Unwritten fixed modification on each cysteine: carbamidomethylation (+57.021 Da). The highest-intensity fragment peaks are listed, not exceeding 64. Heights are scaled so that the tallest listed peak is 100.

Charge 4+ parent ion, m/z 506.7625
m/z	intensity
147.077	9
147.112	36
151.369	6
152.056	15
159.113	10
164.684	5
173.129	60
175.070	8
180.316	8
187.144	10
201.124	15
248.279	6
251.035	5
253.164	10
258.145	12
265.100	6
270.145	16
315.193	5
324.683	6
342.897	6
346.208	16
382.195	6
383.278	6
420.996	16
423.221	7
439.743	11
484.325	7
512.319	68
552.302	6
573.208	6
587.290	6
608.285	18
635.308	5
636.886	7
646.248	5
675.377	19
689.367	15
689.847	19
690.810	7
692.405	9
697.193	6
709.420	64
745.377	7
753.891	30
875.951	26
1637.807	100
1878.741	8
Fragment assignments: 147.112 (y1 +K); 552.302 (y4 +EYI); 689.367 (y5 +H); 753.891 (y11^2+); 1637.807 (y12 +M); 875.951 (y13^2+ +L); 745.377 (y11-NH3^2+); 159.113 (a2)
Ranking:
#1 VSSLMEYRQQLHEYIK, 0.90
PTMs: none
Error: +0.6 ppm
Share of listed intensity explained: 31%
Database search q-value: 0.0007
Protein: Nucleolar protein 56 (nol-56, Q21276)
Residues: 277-292
Neutral mass: 2023.021 Da

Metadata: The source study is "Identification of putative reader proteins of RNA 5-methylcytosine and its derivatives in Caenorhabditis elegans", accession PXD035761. The origin of the sample is Caenorhabditis elegans. Recorded for this sample: material: whole worm lysate, RNA bait pulldown; time: gravid adult; medium: NGM plates with E. coli HB101. Peptides were produced with trypsin as the protease. Acquisition instrument: Q Exactive. Multiply charged fragments may be listed at their singly charged m/z, since the data were charge-deconvoluted.